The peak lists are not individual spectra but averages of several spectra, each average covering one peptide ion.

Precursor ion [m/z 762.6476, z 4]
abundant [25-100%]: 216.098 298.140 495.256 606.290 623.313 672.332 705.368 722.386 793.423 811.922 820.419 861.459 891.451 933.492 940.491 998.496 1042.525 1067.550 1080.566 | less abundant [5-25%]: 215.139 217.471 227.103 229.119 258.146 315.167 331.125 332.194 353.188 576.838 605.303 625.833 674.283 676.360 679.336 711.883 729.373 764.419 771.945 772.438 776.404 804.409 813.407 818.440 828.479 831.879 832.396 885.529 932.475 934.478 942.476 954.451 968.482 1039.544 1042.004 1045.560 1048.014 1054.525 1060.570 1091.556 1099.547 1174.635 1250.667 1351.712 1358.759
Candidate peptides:
#1 ANLKWDEVGVDVVAEATGLFLTDETARK, high
Modified residues: none
Calculated monoisotopic mass: 3046.5611 Da
Matched intensity: 22%
Backbone bonds with an ion: 10 of 27
From protein: Glyceraldehyde-3-phosphate dehydrogenase A (gapA, P0A9B2)
Taxon: Escherichia coli
Interpreted peaks:
m/z 820.419: y7
m/z 933.492: y8 +L
m/z 1080.566: y9 +F
m/z 1250.667: y11 +GL
m/z 625.833: y11++
m/z 1351.712: y12 +T
m/z 676.360: y12++
m/z 711.883: y13++ +A
m/z 776.404: y14++ +E
m/z 811.922: y15++ +A
m/z 861.459: y16++ +V
m/z 968.482: y18++ +DV
m/z 813.407: b15++
m/z 605.303: b11-H2O++
m/z 804.409: b15-H2O++

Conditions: Species: Escherichia coli. Acquired with HCD fragmentation.